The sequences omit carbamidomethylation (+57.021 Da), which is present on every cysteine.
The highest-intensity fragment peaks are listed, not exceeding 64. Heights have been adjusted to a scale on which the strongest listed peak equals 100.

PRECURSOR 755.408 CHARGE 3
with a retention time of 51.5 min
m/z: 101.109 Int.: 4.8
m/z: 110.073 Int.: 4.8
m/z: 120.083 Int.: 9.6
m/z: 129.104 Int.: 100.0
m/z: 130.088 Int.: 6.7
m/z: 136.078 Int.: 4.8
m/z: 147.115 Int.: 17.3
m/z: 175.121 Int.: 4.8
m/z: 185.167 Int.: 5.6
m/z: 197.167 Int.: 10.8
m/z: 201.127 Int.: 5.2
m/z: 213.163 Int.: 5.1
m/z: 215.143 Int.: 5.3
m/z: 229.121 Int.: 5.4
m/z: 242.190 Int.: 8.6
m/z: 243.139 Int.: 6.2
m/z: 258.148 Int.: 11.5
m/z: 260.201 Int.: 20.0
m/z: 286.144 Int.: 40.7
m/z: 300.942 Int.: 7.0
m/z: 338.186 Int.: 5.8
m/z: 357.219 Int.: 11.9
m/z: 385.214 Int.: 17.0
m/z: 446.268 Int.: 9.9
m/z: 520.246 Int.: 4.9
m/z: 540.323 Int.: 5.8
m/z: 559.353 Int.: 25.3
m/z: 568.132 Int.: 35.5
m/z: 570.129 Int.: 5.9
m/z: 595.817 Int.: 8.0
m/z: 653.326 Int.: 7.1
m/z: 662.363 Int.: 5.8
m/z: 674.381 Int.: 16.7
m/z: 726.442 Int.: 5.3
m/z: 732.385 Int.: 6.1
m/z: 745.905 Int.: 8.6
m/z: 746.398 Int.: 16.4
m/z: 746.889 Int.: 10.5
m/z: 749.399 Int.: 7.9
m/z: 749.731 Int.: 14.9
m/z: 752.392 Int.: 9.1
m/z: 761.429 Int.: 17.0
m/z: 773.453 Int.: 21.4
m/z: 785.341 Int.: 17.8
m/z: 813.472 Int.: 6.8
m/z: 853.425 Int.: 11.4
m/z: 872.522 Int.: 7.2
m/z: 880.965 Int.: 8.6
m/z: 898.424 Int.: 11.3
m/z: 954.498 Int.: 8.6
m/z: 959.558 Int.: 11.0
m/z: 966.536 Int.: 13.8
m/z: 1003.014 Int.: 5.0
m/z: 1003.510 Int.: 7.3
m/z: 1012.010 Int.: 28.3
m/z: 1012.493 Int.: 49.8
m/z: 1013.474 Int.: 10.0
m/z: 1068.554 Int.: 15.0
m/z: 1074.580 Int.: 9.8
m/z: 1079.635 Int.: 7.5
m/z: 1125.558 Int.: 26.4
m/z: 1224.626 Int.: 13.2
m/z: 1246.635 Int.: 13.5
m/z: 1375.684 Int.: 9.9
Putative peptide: KIDFSAVKEGDDSVVDLGELK (0.99)
Molecular formula: C99H162N24O36 | Calculated mass: 2263.1584 Da | Bond coverage: 17 of 20 | Organism: Brochothrix thermosphacta | Measured neutral mass: 2263.202 Da | Residues the ladder does not order: S5-A6, G10-D11, G18-E19
Fragment annotation:
a1	101.11
imm(F)	120.08
y1-H2O	129.10
y1-NH3	130.09
y1	147.12
internal ID-CO	201.13
internal EL-CO	215.14
internal ID	229.12
b2	242.19
internal EL	243.14
internal KE	258.15
y2	260.20
b3	357.22
y4	446.27
y5	559.35
b11^2	595.82
b12^2	653.33
b6	662.36
y6	674.38
precursor-H2O^3	749.40
precursor-NH3^3	749.73
y14^2	752.39
b7	761.43
y7	773.45
b16^2	853.43
y8	872.52
y17^2	880.97
y18^2	954.50
y9	959.56
b19^2	1003.01
b19^2 iso1	1003.51
y19^2	1012.01
y20^2	1068.55
y10	1074.58
y12	1246.64
y13	1375.68
Probably co-isolated: DGIVLNLSDESGYK [z=2] - b3 286.14, b4 385.21, y7 785.34, y8 898.42, y10 1125.56, y11 1224.63

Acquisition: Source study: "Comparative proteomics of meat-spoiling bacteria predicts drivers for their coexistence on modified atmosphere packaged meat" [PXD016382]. Sample details: material: bacterial cells; medium: meat simulation medium; time: exponential growth phase. The protease used was trypsin. The mass spectrometer used was Q Exactive HF-X, with HCD as the fragmentation method.